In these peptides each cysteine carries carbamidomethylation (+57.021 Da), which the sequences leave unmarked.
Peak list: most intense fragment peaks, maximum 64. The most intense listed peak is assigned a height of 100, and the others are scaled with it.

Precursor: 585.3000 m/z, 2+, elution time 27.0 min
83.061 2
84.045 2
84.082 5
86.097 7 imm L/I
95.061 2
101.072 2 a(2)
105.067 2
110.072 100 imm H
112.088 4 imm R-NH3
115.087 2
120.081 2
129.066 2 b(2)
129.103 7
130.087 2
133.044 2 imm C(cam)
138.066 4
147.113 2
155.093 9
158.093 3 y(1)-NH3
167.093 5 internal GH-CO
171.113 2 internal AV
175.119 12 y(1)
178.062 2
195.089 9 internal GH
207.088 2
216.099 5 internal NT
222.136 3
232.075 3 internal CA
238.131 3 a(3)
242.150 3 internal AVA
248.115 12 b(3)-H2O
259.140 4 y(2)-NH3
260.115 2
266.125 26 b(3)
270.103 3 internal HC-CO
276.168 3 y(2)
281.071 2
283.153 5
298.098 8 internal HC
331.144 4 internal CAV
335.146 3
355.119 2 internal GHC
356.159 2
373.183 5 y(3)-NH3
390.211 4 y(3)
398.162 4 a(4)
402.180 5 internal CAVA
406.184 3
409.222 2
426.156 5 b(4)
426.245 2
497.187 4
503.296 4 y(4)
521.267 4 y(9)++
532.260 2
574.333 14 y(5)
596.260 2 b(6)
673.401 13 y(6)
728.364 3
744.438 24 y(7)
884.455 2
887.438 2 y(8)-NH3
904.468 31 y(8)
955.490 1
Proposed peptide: AGHCAVAINTR
Chance of being right: 0.99
Also possible: none close
PTMs: only the fixed ones
Molecular formula: C47H80N18O15S
Calculated monoisotopic mass: 1168.5771 Da
Error: +7.1 ppm
Share of listed intensity explained: 81%
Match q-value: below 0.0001
From protein: Host cell factor 1 (HCFC1, P51610)
Species: Homo sapiens

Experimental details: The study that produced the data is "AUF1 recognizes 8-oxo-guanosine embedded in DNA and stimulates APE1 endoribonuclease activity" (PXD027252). Sample origin: Homo sapiens. The proteins underwent trypsin digestion. The peptide ions were fragmented by HCD; the mass spectrometer was Q Exactive.